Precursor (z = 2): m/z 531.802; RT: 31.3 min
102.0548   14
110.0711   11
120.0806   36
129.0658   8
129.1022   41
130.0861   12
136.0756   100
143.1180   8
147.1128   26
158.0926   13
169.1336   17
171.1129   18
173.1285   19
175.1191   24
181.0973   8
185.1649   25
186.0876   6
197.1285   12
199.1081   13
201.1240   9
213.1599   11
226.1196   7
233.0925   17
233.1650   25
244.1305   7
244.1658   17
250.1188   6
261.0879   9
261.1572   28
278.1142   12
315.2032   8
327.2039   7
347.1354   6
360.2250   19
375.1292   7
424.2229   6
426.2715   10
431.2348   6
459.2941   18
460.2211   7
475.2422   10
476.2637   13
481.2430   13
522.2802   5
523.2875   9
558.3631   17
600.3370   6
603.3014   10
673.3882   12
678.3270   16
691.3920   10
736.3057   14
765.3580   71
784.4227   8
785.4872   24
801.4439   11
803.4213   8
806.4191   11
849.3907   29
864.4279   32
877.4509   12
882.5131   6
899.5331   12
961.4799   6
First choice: YNGGLVVVNK, firm
Formula: C48H79N13O14
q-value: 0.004
Order not shown by the fragments: G3-L5
Peaks accounted for: 129.1022 -> y1-H2O; 130.0861 -> y1-NH3; 136.0756 -> immonium Y; 147.1128 -> y1; 244.1305 -> y2-NH3; 250.1188 -> a2; 261.0879 -> b2-NH3; 261.1572 -> y2; 278.1142 -> b2; 327.2039 -> internal GGLV; 360.2250 -> y3; 375.1292 -> b4-NH3; 459.2941 -> y4; 523.2875 -> precursor-NH3(2+); 558.3631 -> y5; 785.4872 -> y8; 882.5131 -> y9-NH3; 899.5331 -> y9

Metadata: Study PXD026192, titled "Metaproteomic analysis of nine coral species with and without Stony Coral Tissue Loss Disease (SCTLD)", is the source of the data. The peptides come from proteins digested with trypsin. The mass spectrometer used for acquisition was Orbitrap Fusion Lumos.